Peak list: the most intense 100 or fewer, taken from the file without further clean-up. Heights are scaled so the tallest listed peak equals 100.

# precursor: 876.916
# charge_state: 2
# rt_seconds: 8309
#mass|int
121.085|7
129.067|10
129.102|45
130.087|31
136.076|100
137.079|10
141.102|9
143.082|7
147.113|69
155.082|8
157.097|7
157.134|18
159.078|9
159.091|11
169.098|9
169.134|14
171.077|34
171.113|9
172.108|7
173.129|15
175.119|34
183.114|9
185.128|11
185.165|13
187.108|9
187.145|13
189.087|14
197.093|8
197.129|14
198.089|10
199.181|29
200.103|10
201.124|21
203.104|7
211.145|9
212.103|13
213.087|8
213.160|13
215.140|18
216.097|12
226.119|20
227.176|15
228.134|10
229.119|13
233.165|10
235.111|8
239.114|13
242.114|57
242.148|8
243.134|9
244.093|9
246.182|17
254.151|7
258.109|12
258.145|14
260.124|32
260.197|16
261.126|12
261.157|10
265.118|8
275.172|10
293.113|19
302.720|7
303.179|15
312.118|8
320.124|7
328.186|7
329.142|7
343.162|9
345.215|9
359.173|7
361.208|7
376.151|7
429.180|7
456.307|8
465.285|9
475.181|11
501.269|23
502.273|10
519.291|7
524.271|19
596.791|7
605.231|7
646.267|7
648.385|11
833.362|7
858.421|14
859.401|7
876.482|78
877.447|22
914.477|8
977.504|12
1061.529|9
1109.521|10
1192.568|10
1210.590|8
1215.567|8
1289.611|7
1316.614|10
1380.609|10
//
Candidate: TSAITSM[+15.9949]MNYLYDVK 0.55; else TSAITSMM[+15.9949]NYLYDVK 0.45
Taxon: Caenorhabditis elegans
Observed mass: 1751.817 Da
Marked peaks (top candidate): y1-H2O = 129.102; y1-NH3 = 130.087; imm Y = 136.076; imm Y iso1 = 137.079; y1 = 147.113; b2-H2O = 171.077; b2 = 189.087; b3-H2O = 242.114; y2 = 246.182; b3 = 260.124; b3 iso1 = 261.126; y3 = 361.208; y4 = 524.271; y10-CH4SO = 1215.567; y11-CH4SO = 1316.614; y11 = 1380.609

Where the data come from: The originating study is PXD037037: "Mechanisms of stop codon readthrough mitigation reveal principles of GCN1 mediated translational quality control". Species in the dataset: Caenorhabditis elegans and Homo sapiens. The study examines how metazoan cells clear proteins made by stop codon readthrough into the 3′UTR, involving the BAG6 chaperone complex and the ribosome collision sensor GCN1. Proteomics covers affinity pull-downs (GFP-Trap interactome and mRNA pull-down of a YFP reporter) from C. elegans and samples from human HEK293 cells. The proteins had been digested by trypsin. Note that the data were acquired on Q Exactive HF with HCD fragmentation.